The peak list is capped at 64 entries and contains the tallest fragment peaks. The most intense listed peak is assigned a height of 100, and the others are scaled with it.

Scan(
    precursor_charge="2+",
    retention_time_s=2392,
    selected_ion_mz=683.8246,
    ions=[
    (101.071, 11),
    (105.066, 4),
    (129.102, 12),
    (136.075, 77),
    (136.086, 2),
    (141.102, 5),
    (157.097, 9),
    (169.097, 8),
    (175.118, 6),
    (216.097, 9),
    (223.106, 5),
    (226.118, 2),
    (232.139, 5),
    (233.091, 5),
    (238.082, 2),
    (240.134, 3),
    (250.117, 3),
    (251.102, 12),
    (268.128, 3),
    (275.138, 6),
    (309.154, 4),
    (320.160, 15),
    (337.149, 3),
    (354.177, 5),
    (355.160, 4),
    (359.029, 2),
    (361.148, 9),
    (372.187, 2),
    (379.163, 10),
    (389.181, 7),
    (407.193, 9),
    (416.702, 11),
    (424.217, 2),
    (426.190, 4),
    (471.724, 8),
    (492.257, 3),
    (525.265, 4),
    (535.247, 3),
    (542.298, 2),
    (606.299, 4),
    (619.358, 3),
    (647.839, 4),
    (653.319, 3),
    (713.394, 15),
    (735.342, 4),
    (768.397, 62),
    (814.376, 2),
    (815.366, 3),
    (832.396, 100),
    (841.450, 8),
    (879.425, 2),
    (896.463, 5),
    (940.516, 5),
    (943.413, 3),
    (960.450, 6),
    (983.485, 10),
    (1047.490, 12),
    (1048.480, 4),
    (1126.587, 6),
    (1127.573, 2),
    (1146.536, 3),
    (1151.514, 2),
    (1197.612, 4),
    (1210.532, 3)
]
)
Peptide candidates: {"GVYSQPENIM[+15.9949]GR": "confident, 99%"}
PTMs: oxidation on M10; Chemical formula: C57H91N17O20S; Monoisotopic mass: 1365.6347 Da; Explained intensity: 75%; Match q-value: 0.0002; Stretches of unproven order: G1-V2, I9-M10
Interpreted peaks:
832.396 y7
136.075 immonium Y
768.397 y7-CH4SO
320.160 b3
1047.490 y9
129.102 a2
251.102 internal YS
416.702 y7(2+)
101.071 immonium Q
983.485 y9-CH4SO
157.097 b2
407.193 b4
216.097 internal SQ
471.724 y8-H2O(2+)
389.181 b4-H2O
960.450 y8
175.118 y1
223.106 internal YS-CO
232.139 y2
233.091 internal YS-H2O
606.299 y5
735.342 y6
355.160 internal QPE
1210.532 y10
337.149 internal QPE-H2O
492.257 y4
535.247 b5
943.413 y8-NH3
815.366 y7-NH3
226.118 internal QP
542.298 y5-CH4SO
814.376 y7-H2O

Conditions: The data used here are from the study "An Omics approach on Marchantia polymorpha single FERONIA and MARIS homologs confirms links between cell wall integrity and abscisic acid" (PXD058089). The biological material was derived from Marchantia polymorpha. The sample: run type: fraction series; material: thallus with rhizoids; pooled conditions: Tak-1, Tak-2, Mpfer-1, Mpmri-1; extract: strong cation exchange fractionation; fraction: SCX fraction 5. Enzymatic digestion was performed using trypsin. Note that the data were acquired on Q Exactive Plus with HCD fragmentation.